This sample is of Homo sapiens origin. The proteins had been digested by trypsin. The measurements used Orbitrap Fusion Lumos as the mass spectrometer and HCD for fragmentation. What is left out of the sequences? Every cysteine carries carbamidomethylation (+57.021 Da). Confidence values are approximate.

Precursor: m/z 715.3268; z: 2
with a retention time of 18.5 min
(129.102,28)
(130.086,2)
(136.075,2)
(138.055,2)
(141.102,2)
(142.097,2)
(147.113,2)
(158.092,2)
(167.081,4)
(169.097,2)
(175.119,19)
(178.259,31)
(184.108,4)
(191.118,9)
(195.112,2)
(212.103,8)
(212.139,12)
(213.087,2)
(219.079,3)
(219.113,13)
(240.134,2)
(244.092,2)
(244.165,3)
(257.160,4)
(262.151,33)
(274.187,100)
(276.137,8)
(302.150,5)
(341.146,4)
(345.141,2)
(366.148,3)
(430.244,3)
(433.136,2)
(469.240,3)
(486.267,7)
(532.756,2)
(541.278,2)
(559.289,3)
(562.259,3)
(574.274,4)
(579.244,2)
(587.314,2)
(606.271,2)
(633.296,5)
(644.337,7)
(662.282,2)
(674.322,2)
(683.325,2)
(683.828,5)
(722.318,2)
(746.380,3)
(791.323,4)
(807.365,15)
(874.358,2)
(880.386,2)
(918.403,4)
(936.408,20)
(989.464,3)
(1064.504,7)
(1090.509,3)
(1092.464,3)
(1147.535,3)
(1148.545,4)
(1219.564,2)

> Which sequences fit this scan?
FAM[+15.9949]KEM[+31.9898]GTPDVR (0.90)

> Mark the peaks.
158.092 (y1-NH3); 175.119 (y1); 191.118 (a2); 213.087 (internal PD); 219.079 (internal AM[+15.9949]); 219.113 (b2); 257.160 (y2-NH3); 274.187 (y2); 276.137 (internal M[+15.9949]K); 302.150 (b3-CH4SO); 366.148 (b3); 430.244 (b4-CH4SO); 469.240 (y4-NH3); 486.267 (y4); 532.756 (y9^2); 559.289 (b5-CH4SO); 574.274 (y10-CH4SO^2); 587.314 (y5); 606.271 (y10^2); 644.337 (y6); 683.325 (precursor-CH4SO^2); 722.318 (b6-CH4SO); 807.365 (y7); 880.386 (b8-CH4SO); 918.403 (y8-H2O); 936.408 (y8); 1064.504 (y9); 1092.464 (b10-CH4SO); 1147.535 (y10-CH4SO); 1148.545 (y10-CH4SO 13C)

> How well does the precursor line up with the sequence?
Expected m/z 715.3261; deviation +0.9 ppm.